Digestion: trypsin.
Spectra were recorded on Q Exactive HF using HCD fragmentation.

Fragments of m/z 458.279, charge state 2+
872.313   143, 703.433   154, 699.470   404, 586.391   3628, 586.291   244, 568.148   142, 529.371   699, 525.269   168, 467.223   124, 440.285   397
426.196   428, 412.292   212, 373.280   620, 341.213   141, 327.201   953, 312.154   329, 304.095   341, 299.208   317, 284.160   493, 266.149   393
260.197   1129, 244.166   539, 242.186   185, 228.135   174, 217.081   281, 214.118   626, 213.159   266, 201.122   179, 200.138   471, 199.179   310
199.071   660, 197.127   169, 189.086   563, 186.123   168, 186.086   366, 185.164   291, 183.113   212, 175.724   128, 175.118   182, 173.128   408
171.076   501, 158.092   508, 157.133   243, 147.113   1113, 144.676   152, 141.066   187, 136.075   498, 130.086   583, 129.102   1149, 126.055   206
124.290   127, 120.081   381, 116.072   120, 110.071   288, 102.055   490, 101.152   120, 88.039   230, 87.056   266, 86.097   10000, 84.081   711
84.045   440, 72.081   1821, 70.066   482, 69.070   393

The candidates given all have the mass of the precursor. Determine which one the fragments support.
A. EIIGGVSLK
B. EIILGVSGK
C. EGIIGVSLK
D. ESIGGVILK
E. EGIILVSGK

(D)

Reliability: confident
Ions assigned: 72.081 (Imm-V); 84.045 (Imm-E-H2O); 84.081 (Imm-K-NH3); 86.097 (Imm-L/I); 102.055 (a1); 129.102 (y1-H2O); 130.086 (y1-NH3); 147.113 (y1); 173.128 (int(SI-CO)); 183.113 (int(SI-H2O)); 185.164 (int(VI-CO)); 189.086 (a2); 199.071 (b2-H2O); 201.122 (int(SI)); 213.159 (int(VI)); 214.118 (int(GGV)); 217.081 (b2); 228.135 (int(IGG)); 242.186 (y2-H2O); 260.197 (y2); 312.154 (b3-H2O); 327.201 (int(IGGV)); 373.280 (y3); 426.196 (b5-H2O); 525.269 (b6-H2O); 529.371 (y5); 586.391 (y6); 699.470 (y7)